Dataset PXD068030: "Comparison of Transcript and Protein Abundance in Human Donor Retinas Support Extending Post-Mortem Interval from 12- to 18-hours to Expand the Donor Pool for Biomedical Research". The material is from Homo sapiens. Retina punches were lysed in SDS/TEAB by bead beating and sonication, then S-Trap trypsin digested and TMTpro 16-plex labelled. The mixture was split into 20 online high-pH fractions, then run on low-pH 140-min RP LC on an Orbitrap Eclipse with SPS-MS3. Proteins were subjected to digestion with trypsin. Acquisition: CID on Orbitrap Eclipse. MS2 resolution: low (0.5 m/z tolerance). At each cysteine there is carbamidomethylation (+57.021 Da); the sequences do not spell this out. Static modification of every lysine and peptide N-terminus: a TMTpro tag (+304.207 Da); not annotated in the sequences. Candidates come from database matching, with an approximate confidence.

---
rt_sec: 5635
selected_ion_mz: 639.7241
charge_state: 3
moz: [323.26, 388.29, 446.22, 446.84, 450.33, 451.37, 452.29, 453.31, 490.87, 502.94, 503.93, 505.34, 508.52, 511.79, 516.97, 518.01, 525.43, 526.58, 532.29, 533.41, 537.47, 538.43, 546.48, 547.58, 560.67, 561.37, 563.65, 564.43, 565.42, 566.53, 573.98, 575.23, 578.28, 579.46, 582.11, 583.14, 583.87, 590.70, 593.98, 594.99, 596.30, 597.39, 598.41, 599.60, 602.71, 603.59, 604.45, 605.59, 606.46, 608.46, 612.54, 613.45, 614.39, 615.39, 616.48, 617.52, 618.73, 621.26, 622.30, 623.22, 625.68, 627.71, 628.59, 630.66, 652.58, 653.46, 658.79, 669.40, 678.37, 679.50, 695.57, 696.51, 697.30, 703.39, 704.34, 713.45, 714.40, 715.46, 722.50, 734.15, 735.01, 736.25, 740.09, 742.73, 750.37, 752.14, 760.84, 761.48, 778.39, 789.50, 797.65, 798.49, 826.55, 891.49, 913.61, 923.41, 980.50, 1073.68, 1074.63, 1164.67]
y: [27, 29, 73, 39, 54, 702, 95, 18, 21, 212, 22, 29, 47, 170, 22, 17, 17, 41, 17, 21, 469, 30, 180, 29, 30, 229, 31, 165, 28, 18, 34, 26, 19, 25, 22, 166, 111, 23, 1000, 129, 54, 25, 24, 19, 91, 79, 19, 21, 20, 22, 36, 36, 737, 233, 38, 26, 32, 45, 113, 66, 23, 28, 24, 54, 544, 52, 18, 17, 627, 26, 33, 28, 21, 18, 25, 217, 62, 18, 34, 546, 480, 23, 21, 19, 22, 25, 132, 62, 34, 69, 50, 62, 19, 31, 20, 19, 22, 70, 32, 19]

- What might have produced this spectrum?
  SVGTELLSLVYK
Estimated confidence: near certain
Not ruled out: none in contention

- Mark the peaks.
  * 451.37 = y(1)
* 614.39 = y(2)
* 713.45 = y(3)
* 913.61 = y(5)
* 778.39 = b(5)
* 891.49 = b(6)
* 502.94 = b(7)^2
* 546.48 = b(8)^2
* 602.71 = b(9)^2
* 652.58 = b(10)^2
* 734.15 = b(11)^2
* 561.37 = y(7)-18^2
* 537.47 = b(8)-18^2
* 593.98 = b(9)-18^2
* 452.29 = y(1) isotope
* 615.39 = y(2) isotope
* 714.40 = y(3) isotope

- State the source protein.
  DNA-dependent protein kinase catalytic subunit (PRKDC, P78527), residues 1478 to 1489.

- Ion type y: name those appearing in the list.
  y1, y2, y3 and y5.